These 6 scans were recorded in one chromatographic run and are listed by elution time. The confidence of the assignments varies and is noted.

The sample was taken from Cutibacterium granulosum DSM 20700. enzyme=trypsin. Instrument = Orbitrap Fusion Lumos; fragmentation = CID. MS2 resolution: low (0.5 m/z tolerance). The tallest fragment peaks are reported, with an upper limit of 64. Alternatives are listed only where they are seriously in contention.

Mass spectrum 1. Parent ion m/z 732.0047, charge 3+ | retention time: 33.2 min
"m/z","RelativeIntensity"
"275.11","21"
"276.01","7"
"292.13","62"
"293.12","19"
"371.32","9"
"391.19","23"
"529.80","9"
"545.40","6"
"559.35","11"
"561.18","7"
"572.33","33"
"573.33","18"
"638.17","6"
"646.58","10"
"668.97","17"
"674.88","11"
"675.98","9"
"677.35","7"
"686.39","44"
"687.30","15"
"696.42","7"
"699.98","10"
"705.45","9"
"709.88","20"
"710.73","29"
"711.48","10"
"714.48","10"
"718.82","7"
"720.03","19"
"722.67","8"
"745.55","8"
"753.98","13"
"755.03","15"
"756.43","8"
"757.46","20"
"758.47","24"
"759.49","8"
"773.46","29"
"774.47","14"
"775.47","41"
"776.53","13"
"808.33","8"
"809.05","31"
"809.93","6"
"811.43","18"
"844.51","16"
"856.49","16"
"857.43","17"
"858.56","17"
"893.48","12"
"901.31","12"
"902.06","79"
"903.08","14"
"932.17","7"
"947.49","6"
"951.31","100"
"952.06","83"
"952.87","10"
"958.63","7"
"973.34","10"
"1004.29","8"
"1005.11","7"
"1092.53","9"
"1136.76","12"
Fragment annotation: {"758.47": "y14++", "809.05": "y15++", "858.56": "y16++", "902.06": "y17++", "951.31": "y18++", "292.13": "b2", "391.19": "b3", "686.39": "y7-NH3", "275.11": "b2-NH3", "559.35": "b5-H2O", "687.30": "y7-NH3 M+1"}
Possible sequences:
#1 YQVSVTC[+57.0215]SAIDEHGN[+0.9840]PTGEK picked at isotope +1 | 70%
#2 YQVSVTC[+57.0215]SAIDEHGNPTGEK picked at isotope +2 | 20%

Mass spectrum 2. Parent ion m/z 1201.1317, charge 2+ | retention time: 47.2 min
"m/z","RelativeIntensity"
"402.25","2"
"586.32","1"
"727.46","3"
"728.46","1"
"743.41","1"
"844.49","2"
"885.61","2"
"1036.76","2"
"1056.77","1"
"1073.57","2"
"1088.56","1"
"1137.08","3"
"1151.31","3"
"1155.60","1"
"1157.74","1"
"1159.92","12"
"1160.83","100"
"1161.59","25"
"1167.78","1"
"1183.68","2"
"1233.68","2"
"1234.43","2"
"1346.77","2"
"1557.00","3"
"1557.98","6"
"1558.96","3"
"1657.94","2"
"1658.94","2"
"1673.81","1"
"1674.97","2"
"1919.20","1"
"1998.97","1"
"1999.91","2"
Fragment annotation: {"727.46": "y6", "1073.57": "y9", "1557.00": "y13", "844.49": "b8", "1167.78": "b11", "1673.81": "b15", "1998.97": "b18", "728.46": "y6 M+1", "1999.91": "b18 M+1"}
Possible sequences:
#1 KIIEAGMTPIIC[+57.0215]C[+57.0215]GEPLDVRK picked at isotope +1 | 90%

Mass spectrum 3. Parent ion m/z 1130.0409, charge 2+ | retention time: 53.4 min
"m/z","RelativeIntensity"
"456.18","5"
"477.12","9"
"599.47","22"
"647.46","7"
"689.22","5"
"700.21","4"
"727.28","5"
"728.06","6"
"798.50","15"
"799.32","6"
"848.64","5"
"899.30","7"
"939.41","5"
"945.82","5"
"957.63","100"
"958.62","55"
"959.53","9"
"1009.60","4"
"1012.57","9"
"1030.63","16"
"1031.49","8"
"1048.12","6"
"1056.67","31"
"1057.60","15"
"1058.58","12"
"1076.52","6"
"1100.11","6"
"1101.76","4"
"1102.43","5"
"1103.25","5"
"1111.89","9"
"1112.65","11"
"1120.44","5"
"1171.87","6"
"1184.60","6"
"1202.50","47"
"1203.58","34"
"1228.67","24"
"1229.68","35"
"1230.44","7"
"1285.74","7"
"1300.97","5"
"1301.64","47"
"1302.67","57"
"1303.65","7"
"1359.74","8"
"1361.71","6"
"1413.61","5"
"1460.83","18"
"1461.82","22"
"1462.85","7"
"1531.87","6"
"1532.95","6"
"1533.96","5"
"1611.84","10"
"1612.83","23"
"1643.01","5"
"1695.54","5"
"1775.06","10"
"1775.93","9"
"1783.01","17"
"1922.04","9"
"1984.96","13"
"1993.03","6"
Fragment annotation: {"647.46": "y6", "957.63": "y9", "1056.67": "y10", "1228.67": "y12", "1359.74": "y13", "1460.83": "y14", "1531.87": "y15", "1775.06": "y17", "1922.04": "y18", "1993.03": "y19", "599.47": "b6", "727.28": "b7", "798.50": "b8", "1030.63": "b10", "1202.50": "b12", "1301.64": "b13", "1611.84": "b16", "1643.01": "y16-NH3", "1012.57": "b10-H2O", "1184.60": "b12-H2O", "799.32": "b8 M+1", "958.62": "y9 M+1", "1031.49": "b10 M+1", "1057.60": "y10 M+1", "1203.58": "b12 M+1", "1532.95": "y15 M+1", "1775.93": "y17 M+1"}
Possible sequences:
#1 AHGAFDQATMGDVPNVGLMAQK picked at isotope +1 | 99%

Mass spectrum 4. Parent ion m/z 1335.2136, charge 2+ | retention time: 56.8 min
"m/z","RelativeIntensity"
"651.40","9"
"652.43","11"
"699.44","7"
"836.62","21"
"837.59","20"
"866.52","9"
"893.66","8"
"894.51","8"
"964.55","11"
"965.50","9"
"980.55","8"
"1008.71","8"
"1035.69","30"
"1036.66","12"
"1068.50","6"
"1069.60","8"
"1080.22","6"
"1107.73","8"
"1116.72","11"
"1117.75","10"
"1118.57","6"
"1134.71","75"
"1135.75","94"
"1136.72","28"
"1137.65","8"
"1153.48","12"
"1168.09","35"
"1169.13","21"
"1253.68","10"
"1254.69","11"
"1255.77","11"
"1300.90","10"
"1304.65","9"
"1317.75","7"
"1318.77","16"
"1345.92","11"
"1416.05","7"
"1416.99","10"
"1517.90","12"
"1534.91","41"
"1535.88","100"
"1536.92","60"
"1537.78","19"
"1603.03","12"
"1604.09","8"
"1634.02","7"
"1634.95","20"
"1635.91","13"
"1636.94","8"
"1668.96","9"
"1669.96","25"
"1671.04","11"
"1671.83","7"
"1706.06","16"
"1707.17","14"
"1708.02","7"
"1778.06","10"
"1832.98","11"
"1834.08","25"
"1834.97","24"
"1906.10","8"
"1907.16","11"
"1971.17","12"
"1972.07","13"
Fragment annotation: {"652.43": "y6", "894.51": "y8", "1068.50": "y10", "1254.69": "y11", "1535.88": "y14", "1634.95": "y15", "1706.06": "y16", "1834.08": "y18", "1971.17": "y19", "699.44": "b7", "836.62": "b8", "893.66": "b9", "1035.69": "b11", "1134.71": "b12", "1416.05": "b15", "1153.48": "b23++", "1517.90": "y14-H2O", "1116.72": "b12-H2O", "964.55": "y9-NH3 or b10", "1036.66": "b11 M+1", "1536.92": "y14 M+1", "1635.91": "y15 M+1", "1707.17": "y16 M+1", "1834.97": "y18 M+1", "1972.07": "y19 M+1"}
Possible sequences:
#1 KIVSSIAHGAAVPLAWSSEIN[+0.9840]TAMSK | 80%
#2 KIVSSIAHGAAVPLAWSSEINTAMSK picked at isotope +1 | 5%

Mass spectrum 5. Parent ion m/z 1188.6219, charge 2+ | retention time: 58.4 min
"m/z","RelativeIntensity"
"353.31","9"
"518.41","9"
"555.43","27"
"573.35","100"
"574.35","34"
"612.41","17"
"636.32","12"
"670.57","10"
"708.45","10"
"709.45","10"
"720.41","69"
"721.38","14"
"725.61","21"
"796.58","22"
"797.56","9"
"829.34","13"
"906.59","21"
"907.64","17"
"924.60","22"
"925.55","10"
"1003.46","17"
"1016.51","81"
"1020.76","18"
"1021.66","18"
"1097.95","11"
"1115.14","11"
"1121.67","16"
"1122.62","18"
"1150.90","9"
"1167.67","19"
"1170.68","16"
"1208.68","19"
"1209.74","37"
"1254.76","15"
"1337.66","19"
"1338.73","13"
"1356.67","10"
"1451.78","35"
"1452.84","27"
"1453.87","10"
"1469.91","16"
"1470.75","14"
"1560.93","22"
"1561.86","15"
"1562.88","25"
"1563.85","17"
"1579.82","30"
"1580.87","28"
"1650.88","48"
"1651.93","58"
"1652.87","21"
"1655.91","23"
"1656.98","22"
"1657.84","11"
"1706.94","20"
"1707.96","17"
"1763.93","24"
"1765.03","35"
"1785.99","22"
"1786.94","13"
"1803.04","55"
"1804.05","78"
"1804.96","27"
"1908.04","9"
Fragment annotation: {"573.35": "y5", "720.41": "y6", "1121.67": "y9", "1208.68": "y10", "1337.66": "y11", "1451.78": "y12", "1579.82": "y13", "1650.88": "y14", "1763.93": "y15", "612.41": "b5", "725.61": "b6", "796.58": "b7", "924.60": "b8", "1167.67": "b10", "1254.76": "b11", "1469.91": "b13", "1655.91": "b14", "1803.04": "b15", "1115.14": "b19++", "555.43": "y5-H2O", "1562.88": "y13-NH3", "353.31": "b3-H2O", "708.45": "b6-NH3", "1021.66": "b9-NH3", "1785.99": "b15-NH3", "906.59": "b8-H2O or y7", "1003.46": "y8-NH3 or y17++", "1020.76": "b9-H2O or y8", "574.35": "y5 M+1", "721.38": "y6 M+1", "797.56": "b7 M+1", "925.55": "b8 M+1", "1470.75": "b13 M+1", "1563.85": "y13-NH3 M+1", "1580.87": "y13 M+1", "1651.93": "y14 M+1", "1656.98": "b14 M+1", "1786.94": "b15-NH3 M+1"}
Possible sequences:
#1 LKEQLLAQNESTNWFPDTIK picked at isotope +1 | 95%

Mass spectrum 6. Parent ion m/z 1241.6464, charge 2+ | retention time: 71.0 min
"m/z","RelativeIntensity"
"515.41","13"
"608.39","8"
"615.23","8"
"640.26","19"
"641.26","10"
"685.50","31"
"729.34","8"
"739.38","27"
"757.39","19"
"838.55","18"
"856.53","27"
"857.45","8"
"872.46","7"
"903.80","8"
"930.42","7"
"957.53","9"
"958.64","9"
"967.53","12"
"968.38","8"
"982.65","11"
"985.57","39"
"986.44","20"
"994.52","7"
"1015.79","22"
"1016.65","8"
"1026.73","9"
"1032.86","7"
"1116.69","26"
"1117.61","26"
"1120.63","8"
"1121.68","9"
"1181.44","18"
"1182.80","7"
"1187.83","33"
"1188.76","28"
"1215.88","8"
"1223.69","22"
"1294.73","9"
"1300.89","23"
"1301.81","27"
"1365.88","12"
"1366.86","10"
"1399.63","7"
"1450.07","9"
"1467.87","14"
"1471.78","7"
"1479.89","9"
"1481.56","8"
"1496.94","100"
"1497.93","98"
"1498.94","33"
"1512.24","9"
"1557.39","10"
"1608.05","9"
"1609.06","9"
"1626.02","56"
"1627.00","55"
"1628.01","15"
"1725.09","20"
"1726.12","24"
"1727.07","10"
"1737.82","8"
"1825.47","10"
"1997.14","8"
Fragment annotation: {"515.41": "y4", "685.50": "y6", "1015.79": "y9", "1116.69": "y10", "1187.83": "y11", "1300.89": "y12", "1496.94": "y14", "1626.02": "y15", "1725.09": "y16", "757.39": "b7", "856.53": "b8", "985.57": "b9", "1294.73": "b12", "1365.88": "b13", "1479.89": "y14-NH3", "1608.05": "y15-H2O", "903.80": "y17-H2O++", "640.26": "b6-H2O", "739.38": "b7-H2O", "838.55": "b8-H2O", "967.53": "b9-H2O", "729.34": "a7", "957.53": "a9", "641.26": "b6-H2O M+1", "857.45": "b8 M+1", "968.38": "b9-H2O M+1", "986.44": "b9 M+1", "1016.65": "y9 M+1", "1188.76": "y11 M+1", "1366.86": "b13 M+1", "1497.93": "y14 M+1", "1609.06": "y15-H2O M+1", "1627.00": "y15 M+1", "1726.12": "y16 M+1"}
Possible sequences:
#1 EIQDGDVVEPVLATSQDGLNIIR picked at isotope +1 | 85%